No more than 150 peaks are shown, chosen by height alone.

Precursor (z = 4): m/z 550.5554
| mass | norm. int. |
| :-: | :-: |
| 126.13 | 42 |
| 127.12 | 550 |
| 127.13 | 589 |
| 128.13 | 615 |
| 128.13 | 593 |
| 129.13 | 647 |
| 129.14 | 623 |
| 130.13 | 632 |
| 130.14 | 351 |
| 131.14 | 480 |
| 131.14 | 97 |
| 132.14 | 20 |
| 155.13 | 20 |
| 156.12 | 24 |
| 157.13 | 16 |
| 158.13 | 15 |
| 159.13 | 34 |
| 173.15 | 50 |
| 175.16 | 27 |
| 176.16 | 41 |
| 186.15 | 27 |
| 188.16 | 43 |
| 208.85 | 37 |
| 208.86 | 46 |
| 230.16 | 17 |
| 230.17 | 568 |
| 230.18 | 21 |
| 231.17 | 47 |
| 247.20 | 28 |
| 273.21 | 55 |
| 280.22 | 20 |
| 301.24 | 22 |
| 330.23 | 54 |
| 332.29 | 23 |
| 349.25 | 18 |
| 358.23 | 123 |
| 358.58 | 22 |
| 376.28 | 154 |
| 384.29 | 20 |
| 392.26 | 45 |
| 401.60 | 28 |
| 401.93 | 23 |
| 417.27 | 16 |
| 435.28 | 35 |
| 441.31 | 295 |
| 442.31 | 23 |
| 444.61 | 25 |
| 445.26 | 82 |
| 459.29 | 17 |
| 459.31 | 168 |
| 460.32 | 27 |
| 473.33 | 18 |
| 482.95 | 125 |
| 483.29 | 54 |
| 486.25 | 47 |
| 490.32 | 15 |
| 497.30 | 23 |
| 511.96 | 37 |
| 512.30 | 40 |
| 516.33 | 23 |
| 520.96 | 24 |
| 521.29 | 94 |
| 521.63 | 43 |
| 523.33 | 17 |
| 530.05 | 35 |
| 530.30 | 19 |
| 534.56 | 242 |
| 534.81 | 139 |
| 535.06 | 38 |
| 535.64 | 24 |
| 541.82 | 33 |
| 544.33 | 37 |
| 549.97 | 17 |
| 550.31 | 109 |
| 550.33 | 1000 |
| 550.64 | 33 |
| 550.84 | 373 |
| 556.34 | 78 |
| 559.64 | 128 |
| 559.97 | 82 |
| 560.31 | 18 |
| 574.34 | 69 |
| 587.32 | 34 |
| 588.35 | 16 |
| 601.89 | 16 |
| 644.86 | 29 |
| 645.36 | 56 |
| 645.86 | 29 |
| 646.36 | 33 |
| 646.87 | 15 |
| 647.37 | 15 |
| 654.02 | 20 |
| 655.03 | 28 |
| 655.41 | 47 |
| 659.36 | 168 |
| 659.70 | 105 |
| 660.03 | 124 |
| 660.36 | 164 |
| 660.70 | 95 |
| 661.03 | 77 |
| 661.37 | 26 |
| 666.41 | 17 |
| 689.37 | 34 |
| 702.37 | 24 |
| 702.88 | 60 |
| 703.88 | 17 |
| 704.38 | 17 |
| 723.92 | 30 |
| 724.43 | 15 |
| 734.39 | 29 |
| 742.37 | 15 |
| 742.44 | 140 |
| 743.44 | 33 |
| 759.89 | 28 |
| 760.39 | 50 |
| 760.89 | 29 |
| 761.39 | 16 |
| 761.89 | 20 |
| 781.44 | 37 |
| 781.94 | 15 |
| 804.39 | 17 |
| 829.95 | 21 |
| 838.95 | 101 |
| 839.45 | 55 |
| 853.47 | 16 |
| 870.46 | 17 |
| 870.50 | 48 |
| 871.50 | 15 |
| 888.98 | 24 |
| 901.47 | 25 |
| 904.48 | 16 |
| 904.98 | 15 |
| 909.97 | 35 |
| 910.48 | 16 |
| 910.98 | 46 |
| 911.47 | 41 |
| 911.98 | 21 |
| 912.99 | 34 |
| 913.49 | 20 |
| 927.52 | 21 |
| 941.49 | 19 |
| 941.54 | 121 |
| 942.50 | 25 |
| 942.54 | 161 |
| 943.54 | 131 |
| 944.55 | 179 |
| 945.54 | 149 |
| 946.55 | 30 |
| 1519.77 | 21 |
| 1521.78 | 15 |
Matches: {"[TMT6plex]-K[TMT6plex]K[TMT6plex]EEEDDDM[Oxidation]K[TMT6plex]": "good"}
Modified residues: a TMT 6/10/11-plex tag on the N-terminus, a TMT 6/10/11-plex tag on K1, a TMT 6/10/11-plex tag on K2, oxidation on M9 and a TMT 6/10/11-plex tag on K10; Chemical formula: C82[13C]16H163N17[15N]4O32S; Calculated mass: 2198.1912 Da; Error: +0.6 ppm; Bond coverage: 7 of 9; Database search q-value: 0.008; Protein match: Charged multivesicular body protein 4b (CHMP4B, Q9H444); Measured neutral mass: 2198.192 Da; Order taken from the database: K1-E3
Peak labels:
mz,ion
129.13,tag reporter
130.13,tag reporter
129.14,tag reporter
128.13,tag reporter
128.13,tag reporter
127.13,tag reporter
230.17,tag ion
127.12,tag reporter
131.14,tag reporter
130.14,tag reporter
534.56,p-CH4SO 4+
459.31,y2-CH4SO
376.28,y1
534.81,p-CH4SO 4+ isotope
559.64,b8 3+
482.95,b6 3+
838.95,b8 2+
131.14,tag reporter
521.29,b7 3+
559.97,b8 3+ isotope
574.34,y3-CH4SO
839.45,b8 2+ isotope
483.29,b6 3+ isotope
231.17,tag ion isotope
521.63,b7 3+ isotope
126.13,tag reporter
535.06,p-CH4SO 4+ 2nd isotope
781.44,b7 2+
689.37,y4-CH4SO
723.92,b6 2+
401.60,b4 3+
460.32,y2-CH4SO isotope
444.61,b5 3+
401.93,b4 3+ isotope
358.58,b3 3+
829.95,b8-H2O 2+
132.14,tag reporter isotope
560.31,b8 3+ 2nd isotope
804.39,y5-CH4SO
666.41,b5 2+
601.89,b4 2+
724.43,b6 2+ isotope
781.94,b7 2+ isotope

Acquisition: The sample originates from Homo sapiens. Recorded for this sample: run type: fraction series; material: cells; fraction: 3. The digestion used trypsin. How were the spectra acquired? On Q Exactive HF, using HCD.